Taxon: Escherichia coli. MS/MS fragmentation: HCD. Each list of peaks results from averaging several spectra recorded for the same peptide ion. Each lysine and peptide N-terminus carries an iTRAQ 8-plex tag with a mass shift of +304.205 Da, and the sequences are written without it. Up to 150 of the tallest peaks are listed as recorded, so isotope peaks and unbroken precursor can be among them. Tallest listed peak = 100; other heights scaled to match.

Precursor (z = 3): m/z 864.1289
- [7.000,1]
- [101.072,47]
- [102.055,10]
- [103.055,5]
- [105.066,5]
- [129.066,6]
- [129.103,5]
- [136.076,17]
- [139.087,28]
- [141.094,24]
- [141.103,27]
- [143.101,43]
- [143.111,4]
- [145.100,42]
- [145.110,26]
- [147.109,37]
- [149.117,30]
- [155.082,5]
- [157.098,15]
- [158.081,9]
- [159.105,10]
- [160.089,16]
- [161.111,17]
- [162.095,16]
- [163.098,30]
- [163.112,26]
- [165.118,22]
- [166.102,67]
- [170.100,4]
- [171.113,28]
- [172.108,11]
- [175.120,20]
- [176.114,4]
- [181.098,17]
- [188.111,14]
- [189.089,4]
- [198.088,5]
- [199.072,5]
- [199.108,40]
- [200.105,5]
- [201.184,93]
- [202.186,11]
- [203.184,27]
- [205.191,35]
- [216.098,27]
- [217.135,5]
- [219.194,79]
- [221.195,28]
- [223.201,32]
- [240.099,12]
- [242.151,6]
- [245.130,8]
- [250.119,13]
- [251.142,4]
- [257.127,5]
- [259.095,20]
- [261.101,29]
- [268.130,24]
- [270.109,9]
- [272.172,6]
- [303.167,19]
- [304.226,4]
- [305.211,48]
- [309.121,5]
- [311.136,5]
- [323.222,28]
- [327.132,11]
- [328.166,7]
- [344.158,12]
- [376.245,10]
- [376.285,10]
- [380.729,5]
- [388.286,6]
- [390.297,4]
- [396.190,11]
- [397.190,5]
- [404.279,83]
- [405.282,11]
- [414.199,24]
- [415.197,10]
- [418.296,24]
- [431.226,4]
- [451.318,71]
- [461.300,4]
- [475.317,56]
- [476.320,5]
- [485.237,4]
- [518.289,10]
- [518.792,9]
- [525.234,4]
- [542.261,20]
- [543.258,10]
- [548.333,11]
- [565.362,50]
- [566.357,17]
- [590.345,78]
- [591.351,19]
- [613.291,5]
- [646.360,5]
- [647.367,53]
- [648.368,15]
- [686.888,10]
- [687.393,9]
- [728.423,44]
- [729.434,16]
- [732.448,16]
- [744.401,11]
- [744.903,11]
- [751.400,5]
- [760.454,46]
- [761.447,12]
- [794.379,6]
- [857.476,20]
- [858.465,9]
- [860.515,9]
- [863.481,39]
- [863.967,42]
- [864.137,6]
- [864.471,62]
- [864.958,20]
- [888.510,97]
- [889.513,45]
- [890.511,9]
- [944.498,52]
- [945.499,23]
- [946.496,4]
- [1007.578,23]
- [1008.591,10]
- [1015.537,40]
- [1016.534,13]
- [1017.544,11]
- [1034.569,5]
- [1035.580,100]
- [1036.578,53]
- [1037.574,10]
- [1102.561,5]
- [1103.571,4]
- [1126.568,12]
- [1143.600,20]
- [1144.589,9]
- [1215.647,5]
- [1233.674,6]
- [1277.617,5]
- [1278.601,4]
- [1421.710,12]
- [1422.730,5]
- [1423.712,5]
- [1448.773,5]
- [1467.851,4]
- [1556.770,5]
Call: VANGIQFPTSQQASEYNK
Certainty: firm, 99%
Formula: C100[13C]14H180N30[15N]2O36
Theoretical neutral mass: 2589.3648 Da
Explained intensity: 27%
Protein's organism: Escherichia coli
Assigned peaks:
y1+: 451.318
y2+: 565.362
y3+: 728.423
y4+: 857.476
y5+: 944.498
y6+: 1015.537
y7+: 1143.600
y11+: 1556.770
b1+: 404.279
b2+: 475.317
y2-NH3+: 548.333
y7-NH3+: 1126.568
b9-NH3+: 1215.647
a1+: 376.285
p-NH3+++: 858.465
p+++: 864.137
int. QQA: 328.166
int. SQQ: 344.158
int. PTSQ: 414.199
int. SQQA: 415.197
int. PTSQQ: 542.261
int. PTSQQA: 613.291
imm(Q): 101.072
imm(E): 102.055
imm(Y): 136.076
intact tag: 305.211
b1+ 13C: 405.282
b2+ 13C: 476.320
int. PTSQQ 13C: 543.258
y2+ 13C: 566.357
y3+ 13C: 729.434
y5+ 13C: 945.499
y5+ 13C2: 946.496
y6+ 13C: 1016.534
y6+ 13C2: 1017.544
y7+ 13C: 1144.589